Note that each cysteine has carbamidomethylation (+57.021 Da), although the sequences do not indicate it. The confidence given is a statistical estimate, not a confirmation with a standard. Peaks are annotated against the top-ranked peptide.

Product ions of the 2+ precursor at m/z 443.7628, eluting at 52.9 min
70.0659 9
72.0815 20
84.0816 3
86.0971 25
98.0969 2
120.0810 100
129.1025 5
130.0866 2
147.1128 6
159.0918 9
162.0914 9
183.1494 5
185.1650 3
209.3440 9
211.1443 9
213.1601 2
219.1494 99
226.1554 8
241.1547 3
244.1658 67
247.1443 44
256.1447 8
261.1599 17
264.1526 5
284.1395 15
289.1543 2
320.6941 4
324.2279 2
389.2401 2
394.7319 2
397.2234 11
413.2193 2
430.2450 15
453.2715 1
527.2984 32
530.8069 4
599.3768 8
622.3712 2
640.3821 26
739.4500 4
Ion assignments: 147.11 = y1 +K, 244.17 = y2 +P, 430.25 = y3 +W, 527.30 = y4 +P, 264.15 = y4(2+), 640.38 = y5 +L, 320.69 = y5(2+), 739.45 = y6 +V, 247.14 = b2 +FV, 129.10 = y1-H2O, 130.09 = y1-NH3, 226.16 = y2-H2O, 413.22 = y3-NH3, 219.15 = a2, 183.15 = internal-LP-CO, 185.17 = internal-VL-CO, 211.14 = internal-LP, 213.16 = internal-VL, 256.14 = internal-PW-CO, 284.14 = internal-PW, 397.22 = internal-LPW, 70.07 = imm(P), 72.08 = imm(V), 84.08 = imm(K-NH3), 86.10 = imm(L/I), 120.08 = imm(F), 159.09 = imm(W)
Peptide: FVLPWPK [99%]
Molecular formula: C47H67N9O8
Calculated mass: 885.5113 Da
Error: -0.2 ppm
Bond coverage: 6 of 6
From protein: Slr1668 protein (slr1668, P74673)
Position in protein: 260-266
Protein's organism: Synechocystis sp.
Precursor neutral mass: 885.511 Da
Residues whose order the peaks leave open: none

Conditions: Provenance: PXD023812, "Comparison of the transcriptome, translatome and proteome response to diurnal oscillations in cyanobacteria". Material from Synechocystis sp. PCC 6803 substr. GT-I was analysed. Sample conditions: strain: PCC 6803 substrain GT-I; material: cells; medium: BG-11; setting: turbidostat photobioreactor, artificial day-night light regime, 7% CO2. Proteolytic enzyme: trypsin. Tandem mass spectra were obtained on Q Exactive HF by means of HCD fragmentation.